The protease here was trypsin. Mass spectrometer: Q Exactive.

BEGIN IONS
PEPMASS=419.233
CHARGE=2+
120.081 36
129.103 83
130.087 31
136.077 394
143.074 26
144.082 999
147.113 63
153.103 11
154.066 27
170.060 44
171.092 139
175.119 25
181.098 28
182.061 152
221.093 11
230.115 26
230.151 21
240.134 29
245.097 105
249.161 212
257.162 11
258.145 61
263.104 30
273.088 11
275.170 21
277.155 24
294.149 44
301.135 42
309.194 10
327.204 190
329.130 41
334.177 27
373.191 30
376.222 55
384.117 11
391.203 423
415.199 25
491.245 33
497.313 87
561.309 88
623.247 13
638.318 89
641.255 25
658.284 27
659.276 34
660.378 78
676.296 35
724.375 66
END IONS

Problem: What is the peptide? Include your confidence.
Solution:
  LYGLPM[Oxidation]K (firm)

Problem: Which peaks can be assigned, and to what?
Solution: 147.11 y1, 294.15 y2, 391.20 y3, 561.31 y5, 724.38 y6, 277.16 b2, 334.18 b3, 129.10 y1-H2O, 130.09 y1-NH3, 230.15 y2-CH4SO, 327.20 y3-CH4SO, 373.19 y3-H2O, 497.31 y5-CH4SO, 660.38 y6-CH4SO, 249.16 a2, 415.20 int. GLPM[Oxidation], 136.08 Imm-Y

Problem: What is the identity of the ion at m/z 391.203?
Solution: The peak at m/z 391.203 is y3: the last 3 residues (PMK), charge 1+.